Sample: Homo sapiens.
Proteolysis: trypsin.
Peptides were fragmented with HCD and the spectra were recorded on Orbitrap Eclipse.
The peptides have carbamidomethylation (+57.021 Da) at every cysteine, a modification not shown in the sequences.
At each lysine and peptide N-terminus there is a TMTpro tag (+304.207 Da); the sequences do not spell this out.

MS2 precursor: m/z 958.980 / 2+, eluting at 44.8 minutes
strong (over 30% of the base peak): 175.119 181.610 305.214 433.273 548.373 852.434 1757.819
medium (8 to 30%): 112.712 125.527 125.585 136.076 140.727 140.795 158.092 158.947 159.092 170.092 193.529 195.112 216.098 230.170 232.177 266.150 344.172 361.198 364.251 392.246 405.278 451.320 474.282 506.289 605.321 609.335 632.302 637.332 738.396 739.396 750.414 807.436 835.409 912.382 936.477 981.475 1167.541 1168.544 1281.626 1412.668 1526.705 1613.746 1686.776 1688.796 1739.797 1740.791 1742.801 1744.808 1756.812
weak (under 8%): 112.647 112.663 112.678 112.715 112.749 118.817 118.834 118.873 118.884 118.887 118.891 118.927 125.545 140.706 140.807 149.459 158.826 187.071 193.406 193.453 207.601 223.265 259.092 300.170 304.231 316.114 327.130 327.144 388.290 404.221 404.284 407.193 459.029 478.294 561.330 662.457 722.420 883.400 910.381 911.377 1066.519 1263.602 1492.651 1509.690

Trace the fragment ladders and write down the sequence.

At charge 2+, a precursor m/z of 958.980 gives a neutral mass of 1915.945 Da.

The y series is read from the C-terminus and starts from water plus a proton (19.018):
y1 175.119: +156.101 = R
y2 361.198: +186.079 = W
y3 474.282: +113.084 = L/I
y5 738.396: +264.114 = possibly T + Y
y6 852.434: +114.038 = N
y7 981.475: +129.041 = E
y ion 1167.541: +186.066 = possibly W, or A + D, or E + G
The last y ion falls 749.41 short of MH+, which corresponds to unidentified residues

The b-ion series, read from the N-terminus, with a start of 1.007 (one proton):
b1 392.246: +391.239 = S with the terminal +304.21
b2 506.289: +114.043 = N
b3 637.332: +131.043 = M
b4 750.414: +113.082 = L/I
b5 807.436: +57.022 = G
b6 936.477: +129.041 = E

These steps get as far as SNMLGEEN[gap 264.114]LWR, leaving the gaps open. Leu and Ile weigh the same, so both are written L.

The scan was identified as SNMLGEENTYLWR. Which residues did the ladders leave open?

264.114 = TY (calculated 264.111)
The peptide's calculated mass is 1915.942 Da.

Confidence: 0.99
Fragment assignments:
Y immonium 136.076
y1-NH3 158.092
W immonium 159.092
y1 175.119
tag ion 305.214
int. GEE 316.114
y2-NH3 344.172
y2 361.198
a1 364.251
b1 392.246
y3 474.282
a2 478.294
b2 506.289
a3 609.335
y10-NH3++ 632.302
b3 637.332
a4 722.420
y5 738.396
b4 750.414
b5 807.436
y6-NH3 835.409
y6 852.434
b6 936.477
y7 981.475
y9 1167.541
y9 M+1 1168.544